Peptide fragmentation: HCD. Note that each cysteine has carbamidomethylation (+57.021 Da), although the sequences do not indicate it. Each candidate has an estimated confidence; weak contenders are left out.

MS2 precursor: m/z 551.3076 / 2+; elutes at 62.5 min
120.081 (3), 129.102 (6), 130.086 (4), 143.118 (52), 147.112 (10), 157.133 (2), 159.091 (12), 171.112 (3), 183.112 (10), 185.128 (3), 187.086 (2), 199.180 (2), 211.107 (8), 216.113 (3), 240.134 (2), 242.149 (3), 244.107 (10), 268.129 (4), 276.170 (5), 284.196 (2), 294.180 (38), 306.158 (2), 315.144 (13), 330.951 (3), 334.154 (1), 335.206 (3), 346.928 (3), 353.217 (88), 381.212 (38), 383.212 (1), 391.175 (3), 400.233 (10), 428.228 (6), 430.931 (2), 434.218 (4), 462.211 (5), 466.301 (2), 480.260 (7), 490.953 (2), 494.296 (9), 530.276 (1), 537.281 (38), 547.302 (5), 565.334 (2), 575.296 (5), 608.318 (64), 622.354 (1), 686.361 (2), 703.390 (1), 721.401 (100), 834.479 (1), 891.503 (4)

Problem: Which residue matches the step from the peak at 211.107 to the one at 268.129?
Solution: Gap of 57.022 observed, consistent with residue mass 57.021 for glycine (G).

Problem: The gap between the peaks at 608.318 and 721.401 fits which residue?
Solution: The residue matching the gap of 113.083 is leucine or isoleucine (L/I), residue mass 113.084.

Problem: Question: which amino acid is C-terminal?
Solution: K, that is, lysine.

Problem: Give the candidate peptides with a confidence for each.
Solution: [Gln->pyro-Glu]-QVGILAGWFK (99%)

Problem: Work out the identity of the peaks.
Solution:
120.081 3 imm(F)
129.102 6 y1-H2O
130.086 4 y1-NH3
143.118 52 int(GI-CO)
147.112 10 y1
157.133 2 int(LA-CO)
159.091 12 imm(W)
171.112 3 int(GI)
183.112 10 a2
185.128 3 int(LA)
187.086 2 ?
199.180 2 ?
211.107 8 b2
216.113 3 int(GW-CO)
240.134 2 a3
242.149 3 int(LAG)
244.107 10 int(GW)
268.129 4 b3
276.170 5 y2-H2O
284.196 2 int(GIL)
294.180 38 y2
306.158 2 int(WF-CO)
315.144 13 int(AGW)
330.951 3 ?
334.154 1 int(WF)
335.206 3 ?
346.928 3 ?
353.217 88 a4
381.212 38 b4
383.212 1 ?
391.175 3 int(GWF)
400.233 10 ?
428.228 6 int(LAGW)
430.931 2 ?
434.218 4 ?
462.211 5 int(AGWF)
466.301 2 a5
480.260 7 y3
490.953 2 ?
494.296 9 b5
530.276 1 ?
537.281 38 y4
547.302 5 ?
565.334 2 b6
575.296 5 ?
608.318 64 y5
622.354 1 b7
686.361 2 ?
703.390 1 ?
721.401 100 y6
834.479 1 y7
891.503 4 y8

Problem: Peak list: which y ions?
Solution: y1, y2, y3, y4, y5, y6, y7 and y8.

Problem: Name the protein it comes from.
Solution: Protein Smaug homolog 2 (SAMD4B, Q5PRF9), residues 6 to 15.

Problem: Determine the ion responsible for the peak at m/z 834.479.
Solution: The identity of the m/z 834.479 peak is y7: the last 7 residues (ILAGWFK), charge 1+.

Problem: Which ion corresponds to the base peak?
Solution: m/z 721.401 is identified as y6, representing the last 6 residues (LAGWFK), charge 1+.